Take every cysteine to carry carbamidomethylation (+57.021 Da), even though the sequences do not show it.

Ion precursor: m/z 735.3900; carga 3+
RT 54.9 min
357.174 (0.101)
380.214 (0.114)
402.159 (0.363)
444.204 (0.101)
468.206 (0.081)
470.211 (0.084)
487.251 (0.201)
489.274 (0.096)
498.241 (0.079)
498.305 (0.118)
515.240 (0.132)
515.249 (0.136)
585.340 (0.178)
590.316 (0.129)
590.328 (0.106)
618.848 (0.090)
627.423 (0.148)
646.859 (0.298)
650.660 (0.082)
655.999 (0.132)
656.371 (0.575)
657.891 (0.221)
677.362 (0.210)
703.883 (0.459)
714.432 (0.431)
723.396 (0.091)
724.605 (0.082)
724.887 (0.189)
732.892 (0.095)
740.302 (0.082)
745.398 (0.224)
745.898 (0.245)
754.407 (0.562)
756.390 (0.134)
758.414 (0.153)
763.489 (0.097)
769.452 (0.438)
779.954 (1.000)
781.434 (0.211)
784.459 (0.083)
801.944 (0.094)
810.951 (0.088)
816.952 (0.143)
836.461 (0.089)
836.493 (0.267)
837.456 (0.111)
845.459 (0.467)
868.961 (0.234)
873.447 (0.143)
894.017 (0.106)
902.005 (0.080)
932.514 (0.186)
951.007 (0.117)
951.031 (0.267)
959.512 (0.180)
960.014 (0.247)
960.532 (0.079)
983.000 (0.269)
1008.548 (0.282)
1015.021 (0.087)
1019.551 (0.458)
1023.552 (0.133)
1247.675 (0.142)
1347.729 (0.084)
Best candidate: ASQDLGALTTNLSYIASTHIK (0.99)
Modified residues: none | Formula: C96H158N26O33 | Monoisotopic mass: 2203.1485 Da | Cleavages seen: 14 of 20 | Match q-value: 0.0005 | Protein match: AAA+ ATPase domain-containing protein (NEF87_004165, A0ABY6HWJ9) | Protein positions: 429-449 | Measured neutral mass: 2203.148 Da | Order taken from the database: A1-S2, T10-L12, T18-K21
Matched peaks:
m/z 498.305: y4
m/z 585.340: y5
m/z 656.371: y6
m/z 769.452: y7
m/z 932.514: y8
m/z 1019.551: y9
m/z 1347.729: y12
m/z 724.887: y13++
m/z 781.434: y14++
m/z 816.952: y15++
m/z 845.459: y16++
m/z 902.005: y17++
m/z 959.512: y18++
m/z 1023.552: y19++
m/z 402.159: b4
m/z 515.249: b5
m/z 756.390: b8
m/z 836.461: y16-H2O++
m/z 951.007: y18-NH3++
m/z 1015.021: y19-NH3++
m/z 487.251: a5
m/z 357.174: QDL internal
m/z 960.014: y18++ iso1

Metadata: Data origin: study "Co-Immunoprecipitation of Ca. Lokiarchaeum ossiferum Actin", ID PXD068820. The sample was prepared from Candidatus Lokiarchaeum ossiferum. Recorded for this sample: material: formaldehyde-crosslinked cell lysate; treatment: IgG beads (control); extract: immunoprecipitation, on-bead digest. Protease for the digest: trypsin. Spectra from timsTOF HT.